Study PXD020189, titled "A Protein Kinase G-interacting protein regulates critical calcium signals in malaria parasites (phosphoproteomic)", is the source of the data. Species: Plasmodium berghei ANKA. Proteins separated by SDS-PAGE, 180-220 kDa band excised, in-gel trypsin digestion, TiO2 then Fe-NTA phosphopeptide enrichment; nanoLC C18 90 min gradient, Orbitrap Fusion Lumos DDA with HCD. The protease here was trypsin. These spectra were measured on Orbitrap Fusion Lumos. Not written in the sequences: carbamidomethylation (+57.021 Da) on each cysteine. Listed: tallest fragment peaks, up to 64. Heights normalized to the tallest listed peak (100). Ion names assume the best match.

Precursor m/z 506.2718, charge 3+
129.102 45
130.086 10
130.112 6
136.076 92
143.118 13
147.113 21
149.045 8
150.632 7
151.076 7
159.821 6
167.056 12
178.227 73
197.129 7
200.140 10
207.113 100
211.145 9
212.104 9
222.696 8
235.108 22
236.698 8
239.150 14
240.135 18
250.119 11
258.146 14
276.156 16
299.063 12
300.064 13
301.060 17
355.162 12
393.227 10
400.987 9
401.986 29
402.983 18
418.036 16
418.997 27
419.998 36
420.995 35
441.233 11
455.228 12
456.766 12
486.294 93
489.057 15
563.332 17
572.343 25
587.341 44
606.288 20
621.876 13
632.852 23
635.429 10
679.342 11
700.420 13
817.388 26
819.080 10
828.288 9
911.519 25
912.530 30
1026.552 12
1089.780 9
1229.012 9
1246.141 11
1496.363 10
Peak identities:
y(1)	147.113
y(2)	276.156
y(4)	486.294
y(5)	587.341
y(6)	700.420
y(8)	911.519
y(9)	1026.552
b(2)	235.108
b(5)	606.288
b(7)	817.388
y(1)-H2O	129.102
y(1)-NH3	130.086
y(2)-H2O	258.146
y(11)-H2O(2+)	632.852
a(2)	207.113
int. PL	211.145
int. PN	212.104
int. TPLE	441.233
int. KDPN	455.228
Imm-Y	136.076
Likeliest peptide: AYQKDPNITPLEK (0.99)
Formula: C68H109N17O22; Mass error: +0.2 ppm; Share of listed intensity explained: 49%; Bond coverage: 8 of 12; From protein: glutamate synthase (NADH) (PBANKA_1009500, A0A509AMP0); Location: 480-492; Neutral mass: 1515.794 Da; Stretches of unproven order: A1-Y2, Q3-K4, P6-N7, P10-L11